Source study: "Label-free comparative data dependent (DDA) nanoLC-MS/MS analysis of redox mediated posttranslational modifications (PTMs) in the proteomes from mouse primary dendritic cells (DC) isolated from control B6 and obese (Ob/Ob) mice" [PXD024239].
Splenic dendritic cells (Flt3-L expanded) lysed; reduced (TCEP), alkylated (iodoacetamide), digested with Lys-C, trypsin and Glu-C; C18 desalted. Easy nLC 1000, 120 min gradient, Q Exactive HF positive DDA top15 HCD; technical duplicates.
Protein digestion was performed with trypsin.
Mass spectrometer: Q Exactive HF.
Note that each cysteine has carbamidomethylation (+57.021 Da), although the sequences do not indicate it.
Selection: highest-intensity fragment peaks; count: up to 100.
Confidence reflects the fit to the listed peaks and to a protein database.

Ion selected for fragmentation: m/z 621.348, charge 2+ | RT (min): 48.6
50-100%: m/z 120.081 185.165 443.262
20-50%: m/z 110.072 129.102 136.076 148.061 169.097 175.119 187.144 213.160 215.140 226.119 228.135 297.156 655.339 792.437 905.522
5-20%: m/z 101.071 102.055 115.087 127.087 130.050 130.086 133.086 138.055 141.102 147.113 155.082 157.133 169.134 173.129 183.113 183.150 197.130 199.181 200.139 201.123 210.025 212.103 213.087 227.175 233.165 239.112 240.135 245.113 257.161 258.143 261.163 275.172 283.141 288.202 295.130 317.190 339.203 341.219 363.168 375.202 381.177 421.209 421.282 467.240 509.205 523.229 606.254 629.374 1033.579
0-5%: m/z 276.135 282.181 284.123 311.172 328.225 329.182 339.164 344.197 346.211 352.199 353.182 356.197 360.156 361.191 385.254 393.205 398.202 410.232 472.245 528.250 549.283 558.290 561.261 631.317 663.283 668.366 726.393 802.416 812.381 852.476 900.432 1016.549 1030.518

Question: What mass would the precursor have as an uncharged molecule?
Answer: The value is 1240.681 Da, the product of (m/z − 1.00728) and 2.

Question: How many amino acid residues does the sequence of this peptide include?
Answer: It contains 11 residues.

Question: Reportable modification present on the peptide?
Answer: The answer is no.

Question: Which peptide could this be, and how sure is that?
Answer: VIINFPDPAQK
Confidence: confident

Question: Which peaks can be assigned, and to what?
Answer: imm Q 101.071; imm F 120.081; y1-H2O+ 129.102; y1-NH3+ 130.086; y1+ 147.113; a2+ 185.165; b2+ 213.160; y2-H2O+ 257.161; y2-NH3+ 258.143; y2+ 275.172; internal-DPA 284.123; internal-PAQ 297.156; y3-NH3+ 329.182; internal-IIN 341.219; y3+ 346.211; internal-FPD 360.156; internal-INF 375.202; internal-PDPA 381.177; y4+ 443.262; y5+ 558.290; y6+ 655.339; y7+ 802.416

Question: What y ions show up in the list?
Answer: y1, y2, y3, y4, y5, y6 and y7.

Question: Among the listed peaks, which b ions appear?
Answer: b2.

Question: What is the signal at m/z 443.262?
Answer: For m/z 443.262, the assignment is y4+: the last 4 residues (PAQK), charge 1+.

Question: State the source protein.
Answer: Vigilin (Hdlbp, Q8VDJ3), residues 540 to 550.